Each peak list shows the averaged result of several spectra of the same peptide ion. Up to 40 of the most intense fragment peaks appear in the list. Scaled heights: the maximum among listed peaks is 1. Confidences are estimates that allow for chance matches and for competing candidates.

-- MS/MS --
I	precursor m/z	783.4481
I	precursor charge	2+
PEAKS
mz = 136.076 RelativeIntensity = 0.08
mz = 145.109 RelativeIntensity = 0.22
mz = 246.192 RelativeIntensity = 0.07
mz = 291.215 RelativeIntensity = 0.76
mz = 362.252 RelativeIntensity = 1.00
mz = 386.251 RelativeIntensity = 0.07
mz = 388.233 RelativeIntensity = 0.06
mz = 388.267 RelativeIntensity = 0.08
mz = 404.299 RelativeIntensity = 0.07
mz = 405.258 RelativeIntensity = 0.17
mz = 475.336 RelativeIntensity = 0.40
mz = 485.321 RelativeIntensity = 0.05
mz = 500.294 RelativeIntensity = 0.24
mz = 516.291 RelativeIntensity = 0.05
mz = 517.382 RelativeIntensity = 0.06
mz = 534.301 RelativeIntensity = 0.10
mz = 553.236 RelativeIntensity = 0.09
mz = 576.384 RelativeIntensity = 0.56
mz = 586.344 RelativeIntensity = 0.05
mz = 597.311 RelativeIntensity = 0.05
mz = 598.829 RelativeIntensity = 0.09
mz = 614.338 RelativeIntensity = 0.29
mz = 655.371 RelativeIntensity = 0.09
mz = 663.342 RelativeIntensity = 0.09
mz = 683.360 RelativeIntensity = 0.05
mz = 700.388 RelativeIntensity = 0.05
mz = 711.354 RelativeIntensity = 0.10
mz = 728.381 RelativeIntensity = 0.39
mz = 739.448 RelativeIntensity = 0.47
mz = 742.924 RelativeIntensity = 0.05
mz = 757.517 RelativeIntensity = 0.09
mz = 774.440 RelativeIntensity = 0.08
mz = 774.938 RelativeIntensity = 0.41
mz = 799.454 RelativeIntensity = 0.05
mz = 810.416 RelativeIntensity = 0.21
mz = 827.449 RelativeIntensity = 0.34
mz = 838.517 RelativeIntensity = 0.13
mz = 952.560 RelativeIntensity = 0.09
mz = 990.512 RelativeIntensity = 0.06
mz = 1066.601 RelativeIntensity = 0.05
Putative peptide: [iTRAQ4plex]-LQNNNVYTIAK[iTRAQ4plex], probability 0.99
PTMs: an iTRAQ 4-plex tag on the N-terminus and an iTRAQ 4-plex tag on K11
Calculated mass: 1564.8817 Da
Intensity explained: 83%
Bonds covered: 9 of 10
Residues the ladder does not order: L1-Q2
Assignments: imm(Y) at 136.076, cleaved tag at 145.109, y1 at 291.215, y2 at 362.252, b2 at 386.251, y3 at 475.336, b3 at 500.294, y4 at 576.384, a4 at 586.344, b4-NH3 at 597.311, b4 at 614.338, a5 at 700.388, b5-NH3 at 711.354, b5 at 728.381, y5 at 739.448, precursor-H2O^2 at 774.440, precursor-NH3^2 at 774.938, a6 at 799.454, b6-NH3 at 810.416, b6 at 827.449, y6 at 838.517, y7 at 952.560, b7 at 990.512, y8 at 1066.601

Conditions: Organism of origin: Plasmodium falciparum. Fragmentation | HCD.